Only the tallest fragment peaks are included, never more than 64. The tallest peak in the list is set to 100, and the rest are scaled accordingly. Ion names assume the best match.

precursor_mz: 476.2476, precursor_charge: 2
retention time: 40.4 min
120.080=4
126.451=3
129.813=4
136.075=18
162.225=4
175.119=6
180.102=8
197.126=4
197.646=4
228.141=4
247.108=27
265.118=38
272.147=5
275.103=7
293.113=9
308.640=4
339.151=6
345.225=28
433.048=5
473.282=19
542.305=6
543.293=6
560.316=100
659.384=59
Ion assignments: 136.075: imm(Y); 175.119: y1; 265.118: a2; 272.147: y5-NH3^2; 275.103: b2-H2O; 293.113: b2; 345.225: y3; 473.282: y4; 542.305: y5-H2O; 543.293: y5-NH3; 560.316: y5; 659.384: y6
Matches:
* EYVSQGLR | 99%
Mods: none
Formula: C41H66N12O14
Theoretical neutral mass: 950.4821 Da
Mass error: -1.6 ppm
Matched intensity: 79%
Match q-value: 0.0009
Observed mass: 950.481 Da
Termini: one end was not made by the enzyme
Order not fixed by the main ion series: E1-Y2, G6-L7

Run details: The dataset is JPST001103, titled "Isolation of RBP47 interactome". Species: Arabidopsis thaliana. The sample: material: leaf; extract: anti-GFP immunoprecipitate, on-bead tryptic digest. Digestion protease: trypsin. Instrument used: LTQ Orbitrap.